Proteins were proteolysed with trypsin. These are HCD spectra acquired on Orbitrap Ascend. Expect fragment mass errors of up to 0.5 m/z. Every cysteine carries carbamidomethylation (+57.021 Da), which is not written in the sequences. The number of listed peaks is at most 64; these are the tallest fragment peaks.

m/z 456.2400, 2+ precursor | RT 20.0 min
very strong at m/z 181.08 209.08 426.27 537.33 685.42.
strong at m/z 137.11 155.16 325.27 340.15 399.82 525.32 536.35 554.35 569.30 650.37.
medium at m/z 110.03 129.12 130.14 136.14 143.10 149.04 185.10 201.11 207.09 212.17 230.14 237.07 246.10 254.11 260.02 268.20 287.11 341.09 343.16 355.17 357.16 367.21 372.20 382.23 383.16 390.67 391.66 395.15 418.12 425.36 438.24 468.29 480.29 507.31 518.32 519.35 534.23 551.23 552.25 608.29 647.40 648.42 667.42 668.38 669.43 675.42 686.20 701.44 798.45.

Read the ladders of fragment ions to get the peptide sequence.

For the precursor at m/z 456.2400 in charge state 2+, the neutral mass is 910.465 Da.

The y-ion series, read from the C-terminus, with a start of 19.018 (water plus a proton):
y ion 155.16: +136.14 = a gap, not read here
y ion 268.20: +113.04 = L/I
y ion 325.27: +57.07 = G
y ion 426.27: +101.00 = T
y ion 554.35: +128.08 = K/Q
y ion 685.42: +131.07 = M
From the final y ion to the whole peptide (MH+): 226.05 = maybe E + P, or L/I + L/I; order not shown

What the steps support is (226.05 Da)M(K/Q)TGL(136.14 Da); they leave the rest open. Mass does not tell L from I, so L stands for either.

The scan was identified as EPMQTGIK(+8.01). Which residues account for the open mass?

226.05 Da is EP, whose residues add up to 226.095.
136.14 Da is K(+8.01), whose residues add up to 136.109.
Calculated mass 910.467 Da; observed 910.465 Da.

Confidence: very high
Assigned peaks:
- y1-H2O, 137.11
- y1, 155.16
- b2-H2O, 209.08
- y2, 268.20
- y3, 325.27
- b3-H2O, 340.15
- y4, 426.27
- b4-H2O, 468.29
- y5, 554.35
- b5-H2O, 569.30
- y6-H2O, 667.42
- y6-NH3, 668.38
- y6-NH3 iso1, 669.43
- y6, 685.42